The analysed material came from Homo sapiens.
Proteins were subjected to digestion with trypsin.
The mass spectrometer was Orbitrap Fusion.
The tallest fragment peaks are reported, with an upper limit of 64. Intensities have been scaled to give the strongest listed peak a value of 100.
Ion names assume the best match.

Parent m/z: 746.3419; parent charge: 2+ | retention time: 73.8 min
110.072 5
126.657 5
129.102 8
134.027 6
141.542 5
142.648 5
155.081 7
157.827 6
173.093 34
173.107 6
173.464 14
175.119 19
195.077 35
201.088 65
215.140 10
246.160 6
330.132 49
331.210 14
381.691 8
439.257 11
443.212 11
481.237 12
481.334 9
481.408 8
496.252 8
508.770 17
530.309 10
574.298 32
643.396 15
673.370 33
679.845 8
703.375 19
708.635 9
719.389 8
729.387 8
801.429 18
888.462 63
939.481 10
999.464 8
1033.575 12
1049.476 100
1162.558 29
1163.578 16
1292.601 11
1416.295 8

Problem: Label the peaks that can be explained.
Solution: 175.119 = y1 +R, 331.210 = y3 +GV, 574.298 = y5 +NE, 673.370 = y6 +V, 801.429 = y7 +Q, 888.462 = y8 +S, 1049.476 = y9 +C[Carboxymethyl], 1162.558 = y10 +L, 201.088 = b2 +AE, 330.132 = b3 +E, 443.212 = b4 +L, 173.093 = a2

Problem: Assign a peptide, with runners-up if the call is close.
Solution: AEELC[Carboxymethyl]SQVNEGVR [secure, 99%]

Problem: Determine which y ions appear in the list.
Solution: y1, y3, y5, y6, y7, y8, y9 and y10.

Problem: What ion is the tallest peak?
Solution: m/z 1049.476 corresponds to y9, i.e. the last 9 residues (CSQVNEGVR), charge 1+.